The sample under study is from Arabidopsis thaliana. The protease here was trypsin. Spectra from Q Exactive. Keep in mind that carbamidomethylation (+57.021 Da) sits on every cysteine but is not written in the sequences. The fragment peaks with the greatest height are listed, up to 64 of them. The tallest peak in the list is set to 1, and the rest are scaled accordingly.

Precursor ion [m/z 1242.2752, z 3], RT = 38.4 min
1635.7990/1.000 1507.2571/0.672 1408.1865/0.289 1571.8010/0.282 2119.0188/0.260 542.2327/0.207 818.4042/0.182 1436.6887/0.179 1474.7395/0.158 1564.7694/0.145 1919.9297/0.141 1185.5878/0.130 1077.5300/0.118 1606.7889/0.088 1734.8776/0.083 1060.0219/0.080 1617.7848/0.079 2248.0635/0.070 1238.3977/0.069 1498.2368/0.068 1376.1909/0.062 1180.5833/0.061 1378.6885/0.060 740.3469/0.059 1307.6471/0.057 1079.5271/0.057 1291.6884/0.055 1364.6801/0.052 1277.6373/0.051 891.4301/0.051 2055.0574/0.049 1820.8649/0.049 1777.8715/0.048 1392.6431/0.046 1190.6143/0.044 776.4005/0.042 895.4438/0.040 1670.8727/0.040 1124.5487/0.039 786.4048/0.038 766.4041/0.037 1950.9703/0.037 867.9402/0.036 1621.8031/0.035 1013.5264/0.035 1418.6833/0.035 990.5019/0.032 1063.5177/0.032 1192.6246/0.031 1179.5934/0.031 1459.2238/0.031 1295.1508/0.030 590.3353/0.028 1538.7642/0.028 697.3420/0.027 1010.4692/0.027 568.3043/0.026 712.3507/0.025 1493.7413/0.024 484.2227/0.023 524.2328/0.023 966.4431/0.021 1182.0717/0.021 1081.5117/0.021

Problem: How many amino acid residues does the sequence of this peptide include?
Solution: 36 residues long.

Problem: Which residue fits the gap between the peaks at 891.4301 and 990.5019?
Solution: Gap 99.0718: valine (V), residue mass 99.0684.

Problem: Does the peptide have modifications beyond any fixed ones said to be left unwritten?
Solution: Yes (oxidation on M33).

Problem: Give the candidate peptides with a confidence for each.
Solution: AVPDTLDPTPEILDEPASEVPSSSSISVDADKM[+15.9949]APK
Est. probability: 0.90
Not ruled out: AVPDTLDPTPEILDEPASEVPSSSSISVDADKMAP[+15.9949]K - 0.05
Same sequence; the site is what is uncertain.

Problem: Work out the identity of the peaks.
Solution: 590.3353 y5, 776.4005 y7, 891.4301 y8, 990.5019 y9, 1077.5300 y10, 1190.6143 y11, 1277.6373 y12, 1364.6801 y13, 1538.7642 y15, 1635.7990 y16, 818.4042 y16^2, 1734.8776 y17, 867.9402 y17^2, 1950.9703 y19, 2119.0188 y21, 1060.0219 y21^2, 2248.0635 y22, 1124.5487 y22^2, 1182.0717 y23^2, 1295.1508 y25^2, 1408.1865 y27^2, 1507.2571 y29^2, 1564.7694 y30^2, 1777.8715 y34^2, 712.3507 b7, 1606.7889 b15, 1013.5264 y10-64, 1474.7395 y15-64, 1571.8010 y16-64, 1617.7848 y16-18, 786.4048 y16-64^2, 1670.8727 y17-64, 1376.1909 y27-64^2, 1498.2368 y29-18^2, 568.3043 internal-PEILD, 697.3420 internal-PEILDE

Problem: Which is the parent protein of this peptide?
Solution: Small ribosomal subunit protein uS10c (RPS10, Q9LK61), residues 57 to 92.

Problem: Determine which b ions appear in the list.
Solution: b7 and b15.

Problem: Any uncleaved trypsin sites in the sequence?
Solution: 1, located after K32.

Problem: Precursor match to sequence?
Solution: The mass error is +3.0 ppm, as the calculated m/z is 1242.2714.